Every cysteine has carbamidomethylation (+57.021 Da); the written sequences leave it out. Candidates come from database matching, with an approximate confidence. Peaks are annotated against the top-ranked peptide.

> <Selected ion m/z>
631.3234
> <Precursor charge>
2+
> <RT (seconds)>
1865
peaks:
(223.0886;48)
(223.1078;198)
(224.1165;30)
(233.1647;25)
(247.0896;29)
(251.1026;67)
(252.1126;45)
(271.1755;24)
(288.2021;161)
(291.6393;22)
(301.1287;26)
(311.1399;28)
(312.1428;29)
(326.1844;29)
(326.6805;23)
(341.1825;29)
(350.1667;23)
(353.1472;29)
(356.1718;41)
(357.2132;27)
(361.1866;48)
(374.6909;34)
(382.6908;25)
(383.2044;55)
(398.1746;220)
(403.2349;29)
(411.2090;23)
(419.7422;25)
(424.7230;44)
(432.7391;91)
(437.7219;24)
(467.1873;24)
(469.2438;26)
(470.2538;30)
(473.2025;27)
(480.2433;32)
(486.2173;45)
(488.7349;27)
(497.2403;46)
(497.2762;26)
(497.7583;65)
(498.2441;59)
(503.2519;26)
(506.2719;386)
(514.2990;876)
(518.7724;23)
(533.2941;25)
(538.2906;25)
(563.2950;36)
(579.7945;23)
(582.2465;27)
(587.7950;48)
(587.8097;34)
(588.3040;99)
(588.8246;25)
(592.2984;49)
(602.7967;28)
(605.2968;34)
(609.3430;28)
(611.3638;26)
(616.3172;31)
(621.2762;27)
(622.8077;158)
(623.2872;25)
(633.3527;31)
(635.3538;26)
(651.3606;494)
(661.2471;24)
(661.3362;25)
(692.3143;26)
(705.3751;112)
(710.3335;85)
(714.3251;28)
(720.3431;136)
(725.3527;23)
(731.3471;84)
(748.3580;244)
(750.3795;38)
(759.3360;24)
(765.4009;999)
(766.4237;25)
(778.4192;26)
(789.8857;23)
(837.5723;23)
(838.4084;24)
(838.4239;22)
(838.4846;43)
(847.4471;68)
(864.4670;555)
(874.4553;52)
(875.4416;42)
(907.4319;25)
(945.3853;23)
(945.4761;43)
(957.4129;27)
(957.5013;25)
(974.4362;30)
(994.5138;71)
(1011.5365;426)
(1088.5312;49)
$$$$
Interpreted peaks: 223.1078 (a2); 251.1026 (b2); 271.1755 (y2-NH3); 288.2021 (y2); 311.1399 (YF internal); 326.1844 (y5^2); 361.1866 (FVN internal); 374.6909 (y6-NH3^2); 383.2044 (y6^2); 398.1746 (b3); 432.7391 (y7^2); 469.2438 (a4); 497.2403 (b4); 497.2762 (y4-NH3); 497.7583 (y8-NH3^2); 498.2441 (FVNH internal); 506.2719 (y8^2); 514.2990 (y4); 587.8097 (y9^2); 622.8077 (precursor-NH3^2); 633.3527 (y5-H2O); 651.3606 (y5); 765.4009 (y6); 847.4471 (y7-NH3); 864.4670 (y7); 957.4129 (b8-NH3); 974.4362 (b8); 994.5138 (y8-NH3); 1011.5365 (y8)
Best hit: SYFVNHPELR
Conf.: very high, 99%
Modifications: none | Elemental formula: C58H84N16O16 | Calculated mass: 1260.6251 Da | Matched intensity: 66% | Bonds covered: 7 of 9 | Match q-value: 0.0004 | Stretches of unproven order: P7-E8, L9-R10

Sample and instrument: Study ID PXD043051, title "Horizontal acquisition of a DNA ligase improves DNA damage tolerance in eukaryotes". Taxonomy: Adineta vaga. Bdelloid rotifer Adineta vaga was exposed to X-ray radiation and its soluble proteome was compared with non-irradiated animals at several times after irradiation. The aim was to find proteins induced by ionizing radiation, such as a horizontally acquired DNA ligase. Digestion was done with trypsin. Run on timsTOF Pro.